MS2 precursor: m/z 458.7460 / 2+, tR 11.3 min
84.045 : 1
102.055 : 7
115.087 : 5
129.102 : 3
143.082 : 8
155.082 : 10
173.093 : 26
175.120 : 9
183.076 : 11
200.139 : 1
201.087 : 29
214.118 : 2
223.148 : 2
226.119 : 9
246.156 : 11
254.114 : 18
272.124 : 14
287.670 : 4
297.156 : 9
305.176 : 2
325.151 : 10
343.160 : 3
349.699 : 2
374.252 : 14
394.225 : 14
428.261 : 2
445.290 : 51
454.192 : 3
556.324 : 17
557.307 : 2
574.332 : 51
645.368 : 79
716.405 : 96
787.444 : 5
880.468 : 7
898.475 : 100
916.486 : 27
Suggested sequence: EAAAEAKAR, probability 99%
PTMs: none | Elemental formula: C37H65N13O14 | Calculated mass: 915.4774 Da | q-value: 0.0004 | Organism: Homo sapiens
Peaks accounted for: 175.120: y1, 246.156: y2, 374.252: y3, 445.290: y4, 223.148: y4²⁺, 574.332: y5, 287.670: y5²⁺, 645.368: y6, 716.405: y7, 787.444: y8, 394.225: y8²⁺, 201.087: b2, 272.124: b3, 343.160: b4, 428.261: y4-NH3, 556.324: y5-H2O, 557.307: y5-NH3, 349.699: y7-H2O²⁺, 183.076: b2-H2O, 254.114: b3-H2O, 325.151: b4-H2O, 454.192: b5-H2O, 102.055: a1, 173.093: a2, 916.486: parent, 115.087: int AA-CO, 143.082: int AA, 200.139: int AK, 214.118: int AAA, 84.045: E-H2O immonium

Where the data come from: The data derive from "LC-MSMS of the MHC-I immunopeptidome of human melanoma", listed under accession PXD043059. Source species: Homo sapiens. Sample details: extract: MHC class I immunoprecipitated peptides. Protease treatment was omitted before the peptides were measured. Measured on orbitrap.